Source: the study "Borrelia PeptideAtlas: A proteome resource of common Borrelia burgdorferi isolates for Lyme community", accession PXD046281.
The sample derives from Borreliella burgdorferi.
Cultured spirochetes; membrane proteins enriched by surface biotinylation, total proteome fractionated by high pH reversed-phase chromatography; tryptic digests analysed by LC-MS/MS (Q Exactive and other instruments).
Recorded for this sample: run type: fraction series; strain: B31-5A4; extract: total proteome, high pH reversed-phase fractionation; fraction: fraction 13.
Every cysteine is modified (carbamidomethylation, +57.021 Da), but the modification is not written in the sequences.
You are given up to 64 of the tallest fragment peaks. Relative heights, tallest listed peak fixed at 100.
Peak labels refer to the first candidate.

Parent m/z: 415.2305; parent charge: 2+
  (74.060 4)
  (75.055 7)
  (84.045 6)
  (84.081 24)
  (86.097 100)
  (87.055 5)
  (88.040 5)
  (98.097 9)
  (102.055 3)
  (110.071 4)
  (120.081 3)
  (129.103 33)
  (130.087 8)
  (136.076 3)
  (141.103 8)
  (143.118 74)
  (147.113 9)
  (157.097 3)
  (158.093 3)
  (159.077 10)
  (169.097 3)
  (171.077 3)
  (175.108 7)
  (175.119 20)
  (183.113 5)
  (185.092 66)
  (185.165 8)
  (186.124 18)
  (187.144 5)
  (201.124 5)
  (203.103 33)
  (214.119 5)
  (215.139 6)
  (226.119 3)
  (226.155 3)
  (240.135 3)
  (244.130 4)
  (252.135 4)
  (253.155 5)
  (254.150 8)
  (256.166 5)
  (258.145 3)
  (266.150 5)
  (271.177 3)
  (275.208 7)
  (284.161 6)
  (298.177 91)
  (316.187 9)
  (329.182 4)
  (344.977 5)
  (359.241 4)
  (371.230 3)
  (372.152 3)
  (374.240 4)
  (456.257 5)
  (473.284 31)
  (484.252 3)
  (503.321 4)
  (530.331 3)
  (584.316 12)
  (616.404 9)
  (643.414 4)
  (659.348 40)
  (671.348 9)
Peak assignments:
86.097: imm. L/I
87.055: imm. N
143.118: a2
158.093: y1-NH3
175.119: y1
359.241: y3
456.257: y4-NH3
473.284: y4
659.348: y6
Assignment: GLGQ(deam)NIAR
Confidence: probable
Next best: n/a
Modifications: deamidation on Q4; Chemical formula: C34H60N12O12; Calculated monoisotopic mass: 828.4454 Da; Precursor error: +1.3 ppm; Backbone bonds with an ion: 4 of 7